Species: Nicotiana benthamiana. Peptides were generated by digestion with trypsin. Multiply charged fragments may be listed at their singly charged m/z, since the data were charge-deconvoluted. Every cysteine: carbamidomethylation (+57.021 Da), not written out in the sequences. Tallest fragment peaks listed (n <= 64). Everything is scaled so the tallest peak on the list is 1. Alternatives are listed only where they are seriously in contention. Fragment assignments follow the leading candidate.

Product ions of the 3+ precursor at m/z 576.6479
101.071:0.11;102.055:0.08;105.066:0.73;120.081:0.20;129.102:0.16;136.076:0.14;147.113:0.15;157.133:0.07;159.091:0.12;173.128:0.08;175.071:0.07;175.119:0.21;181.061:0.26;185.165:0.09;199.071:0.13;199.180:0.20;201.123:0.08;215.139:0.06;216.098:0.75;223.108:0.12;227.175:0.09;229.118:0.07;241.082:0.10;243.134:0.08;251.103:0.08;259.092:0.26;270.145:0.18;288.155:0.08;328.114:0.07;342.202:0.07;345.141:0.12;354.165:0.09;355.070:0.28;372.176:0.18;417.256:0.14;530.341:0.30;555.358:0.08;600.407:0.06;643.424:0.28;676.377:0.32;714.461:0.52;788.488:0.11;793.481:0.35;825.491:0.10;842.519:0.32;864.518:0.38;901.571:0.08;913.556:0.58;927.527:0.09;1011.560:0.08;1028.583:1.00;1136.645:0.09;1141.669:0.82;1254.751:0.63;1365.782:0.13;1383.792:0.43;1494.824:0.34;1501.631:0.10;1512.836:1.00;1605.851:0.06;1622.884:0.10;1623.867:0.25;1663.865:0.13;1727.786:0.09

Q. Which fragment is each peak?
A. y1 (175.119), y3 (417.256), y4 (530.341), y5 (643.424), y6 (714.461), y7 (842.519), y8 (913.556), y9 (1028.583), y10 (1141.669), y11 (1254.751), y12 (1383.792), y13 (1512.836), b2 (216.098), b3 (345.141), y7-NH3 (825.491), y9-NH3 (1011.560), y12-H2O (1365.782), y13-H2O (1494.824), y14-H2O (1622.884), y14-NH3 (1623.867), b2-NH3 (199.071), b3-NH3 (328.114), internal LL-CO (199.180), internal LD-CO (201.123), internal EL-CO (215.139), internal LL (227.175), internal LD (229.118), internal EE-H2O (241.082), internal EL (243.134), internal EE (259.092), internal LLD (342.202), internal EEL-H2O (354.165), internal EEL (372.176), imm Q (101.071), imm E (102.055)

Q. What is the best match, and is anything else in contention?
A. SQEELLDAQALLNKR (99%)

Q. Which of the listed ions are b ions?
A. b2 and b3.